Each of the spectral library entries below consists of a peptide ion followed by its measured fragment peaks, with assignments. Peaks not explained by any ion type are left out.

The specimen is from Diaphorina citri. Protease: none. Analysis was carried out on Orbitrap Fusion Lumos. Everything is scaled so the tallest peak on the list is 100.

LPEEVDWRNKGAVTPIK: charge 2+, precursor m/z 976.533
129.102 ... 14 "y1-H2O"
130.086 ... 6 "y1-NH3"
147.113 ... 19 "y1"
183.149 ... 29 "a2"
199.107 ... 6 "int. TP"
211.144 ... 22 "b2"
227.102 ... 9 "int. PE"
260.196 ... 9 "y2"
339.239 ... 5 "y3-H2O"
340.184 ... 6 "b3"
356.144 ... 11 "int. PEE"
357.249 ... 100 "y3"
458.296 ... 35 "y4"
469.227 ... 11 "b4"
568.298 ... 6 "b5"
570.237 ... 9 "int. PEEVD"
635.374 ... 22 "y11(2+)"
683.323 ... 22 "b6"
685.426 ... 12 "y7"
747.887 ... 6 "b13(2+)"
789.407 ... 8 "b14-H2O(2+)"
798.413 ... 21 "b14(2+)"
806.941 ... 13 "y14(2+)"
837.932 ... 7 "b15-H2O(2+)"
846.938 ... 19 "b15(2+)"
871.464 ... 6 "y15(2+)"
894.482 ... 5 "b16-H2O(2+)"
903.478 ... 21 "b16(2+)"
919.992 ... 33 "y16(2+)"
967.531 ... 42 "p-H2O(2+)"
968.026 ... 57 "p-NH3(2+)"
1025.505 ... 6 "b8"
1267.636 ... 12 "b10"
1269.741 ... 26 "y11"
1384.772 ... 8 "y12"
1395.692 ... 7 "b12"
1466.770 ... 14 "a13"
1494.775 ... 21 "b13"
1567.824 ... 13 "a14"
1577.806 ... 23 "b14-H2O"
1595.814 ... 31 "b14"
Match confidence: 99%